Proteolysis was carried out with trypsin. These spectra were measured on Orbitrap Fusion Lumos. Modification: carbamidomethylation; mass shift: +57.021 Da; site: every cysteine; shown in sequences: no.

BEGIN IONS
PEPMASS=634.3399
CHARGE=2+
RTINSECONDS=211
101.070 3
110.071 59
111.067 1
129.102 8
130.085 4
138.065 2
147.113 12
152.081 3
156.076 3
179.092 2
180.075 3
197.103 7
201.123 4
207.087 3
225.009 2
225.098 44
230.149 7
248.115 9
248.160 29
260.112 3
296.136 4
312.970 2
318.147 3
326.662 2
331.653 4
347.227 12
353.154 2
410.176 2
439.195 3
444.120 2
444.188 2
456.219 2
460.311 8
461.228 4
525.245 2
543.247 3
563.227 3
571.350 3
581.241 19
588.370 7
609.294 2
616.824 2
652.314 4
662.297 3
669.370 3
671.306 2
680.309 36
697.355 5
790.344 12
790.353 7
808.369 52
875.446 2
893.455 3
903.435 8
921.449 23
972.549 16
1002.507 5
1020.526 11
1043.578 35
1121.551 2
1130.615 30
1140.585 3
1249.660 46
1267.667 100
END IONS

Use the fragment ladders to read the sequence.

The precursor appears at m/z 634.3399 with charge 2+; its neutral mass is 1266.665 Da.

y ions in order from the C-terminus, measured from water plus a proton (19.018):
y1 147.113: +128.095 = K
y2 248.160: +101.047 = T
y3 347.227: +99.067 = V
y4 460.311: +113.084 = L/I
y5 588.370: +128.059 = Q
y(n) 972.549: +384.179 = an open gap
y(n) 1043.578: +71.029 = A
y(n) 1130.615: +87.037 = S
Whole peptide (MH+) minus the last y ion: 137.06 = H

From the N-terminus, the b series, with one proton (1.007) as its origin:
b2 225.098: +224.091 = perhaps H + S (order unknown)
b3 296.136: +71.038 = A
b4 353.154: +57.018 = G
b5 410.176: +57.022 = G
b7 581.241: +171.065 = perhaps G + N (order unknown)
b8 680.309: +99.068 = V
b9 808.369: +128.060 = Q
b10 921.449: +113.080 = L/I
b11 1020.526: +99.077 = V
MH+ minus water minus the last b ion: 229.14 = perhaps K + T (order unknown)

Together the steps give HSAGG{171.065}VQLVTK, with each open stretch written as its mass. L is written for L/I.

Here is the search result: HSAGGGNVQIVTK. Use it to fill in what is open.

171.065: GN, 171.064 by calculation
Its calculated mass is 1266.668 Da, and the precursor gives 1266.665.

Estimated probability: 0.99
Assignments: parent at 1267.67; immonium H at 110.07; b9 at 808.37; b2 at 225.10; b8 at 680.31; y11 at 1043.58; y12 at 1130.62; y2 at 248.16; b10 at 921.45; b7 at 581.24; y10 at 972.55; y3 at 347.23; y1 at 147.11; b11 at 1020.53; b10-H2O at 903.44; y1-H2O at 129.10; y4 at 460.31; a2 at 197.10; y5 at 588.37; b9-H2O at 790.35; y2-H2O at 230.15; b11-H2O at 1002.51; a8 at 652.31; y1-NH3 at 130.09; b10 2+ at 461.23; int(VT) at 201.12; b8-H2O 2+ at 331.65; b3 at 296.14; b2-H2O at 207.09; a10 at 893.46; immonium Q at 101.07; b7-H2O at 563.23; y5-NH3 at 571.35; b8-H2O at 662.30; b5 at 410.18; b12 at 1121.55; b4 at 353.15